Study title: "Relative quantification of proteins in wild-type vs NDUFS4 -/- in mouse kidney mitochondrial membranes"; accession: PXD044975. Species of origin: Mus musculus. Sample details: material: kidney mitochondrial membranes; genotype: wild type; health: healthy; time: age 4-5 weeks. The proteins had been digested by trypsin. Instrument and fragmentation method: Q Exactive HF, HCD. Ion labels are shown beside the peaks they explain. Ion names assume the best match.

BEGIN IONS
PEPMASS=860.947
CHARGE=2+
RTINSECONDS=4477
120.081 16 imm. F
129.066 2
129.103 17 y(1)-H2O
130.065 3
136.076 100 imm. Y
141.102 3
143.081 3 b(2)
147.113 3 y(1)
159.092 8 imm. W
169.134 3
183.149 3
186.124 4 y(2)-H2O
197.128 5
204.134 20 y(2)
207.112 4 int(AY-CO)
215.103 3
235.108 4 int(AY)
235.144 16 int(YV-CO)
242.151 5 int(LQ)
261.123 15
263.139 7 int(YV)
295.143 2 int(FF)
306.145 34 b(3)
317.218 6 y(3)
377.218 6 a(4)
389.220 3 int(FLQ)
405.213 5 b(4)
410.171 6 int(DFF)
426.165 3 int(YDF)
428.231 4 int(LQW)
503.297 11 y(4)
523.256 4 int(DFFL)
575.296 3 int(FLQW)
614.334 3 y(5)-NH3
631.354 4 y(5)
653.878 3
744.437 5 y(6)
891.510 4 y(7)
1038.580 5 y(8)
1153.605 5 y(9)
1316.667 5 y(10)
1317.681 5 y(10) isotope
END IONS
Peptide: AAYVYDFFLQWIGK
Estimated probability: 90%
Modified residues: none
Calculated monoisotopic mass: 1719.8661 Da
Bond coverage: 12 of 13
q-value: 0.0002
Organism: Mus musculus
Residues the ladder does not order: none